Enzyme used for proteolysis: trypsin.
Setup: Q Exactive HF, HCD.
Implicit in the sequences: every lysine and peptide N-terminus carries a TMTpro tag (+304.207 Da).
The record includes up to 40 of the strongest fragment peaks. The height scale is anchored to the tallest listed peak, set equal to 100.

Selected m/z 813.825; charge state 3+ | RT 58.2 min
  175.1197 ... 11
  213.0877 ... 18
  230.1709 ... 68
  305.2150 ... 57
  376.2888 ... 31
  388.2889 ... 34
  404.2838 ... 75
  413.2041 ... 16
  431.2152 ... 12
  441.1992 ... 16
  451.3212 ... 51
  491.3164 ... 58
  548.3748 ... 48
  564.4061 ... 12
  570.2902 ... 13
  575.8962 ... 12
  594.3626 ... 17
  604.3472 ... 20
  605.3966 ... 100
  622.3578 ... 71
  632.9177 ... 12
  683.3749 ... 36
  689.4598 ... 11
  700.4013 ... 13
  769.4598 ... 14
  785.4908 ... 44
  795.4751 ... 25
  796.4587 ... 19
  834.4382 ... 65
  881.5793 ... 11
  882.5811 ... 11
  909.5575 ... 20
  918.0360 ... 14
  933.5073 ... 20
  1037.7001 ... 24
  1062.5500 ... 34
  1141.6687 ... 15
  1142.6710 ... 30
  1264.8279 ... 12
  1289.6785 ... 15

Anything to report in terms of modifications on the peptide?
Nope.

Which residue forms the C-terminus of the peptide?
Lysine, symbol K.

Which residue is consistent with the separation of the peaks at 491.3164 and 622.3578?
A gap of 131.0414 fits methionine (M), residue mass 131.0405.

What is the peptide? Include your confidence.
VSMPDVELNLKGPK, high

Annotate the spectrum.
y(1) +K = 451.32, y(2) +P = 548.37, y(3) +G = 605.40, y(4) +K = 1037.70, y(5)(2+) +L = 575.90, y(6) +N = 1264.83, y(6)(2+) = 632.92, y(7)(2+) +L = 689.46, y(11)(2+) = 909.56, b(1) +V = 404.28, b(2) +S = 491.32, b(3) +M = 622.36, b(5) +PD = 834.44, b(6) +V = 933.51, b(7) +E = 1062.55, b(9) +LN = 1289.68, b(11)(2+) +LK = 918.04, b(3)-18 = 604.35, a(1) = 376.29, a(3) = 594.36, internal PD = 213.09, internal PDVE = 441.20, whole tag = 305.22

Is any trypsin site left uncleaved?
1 missed, following K11.

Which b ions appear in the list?
b1, b2, b3, b5, b6, b7, b9 and b11.

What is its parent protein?
AHNAK nucleoprotein (Ahnak, E9Q616), residues 3143 to 3156.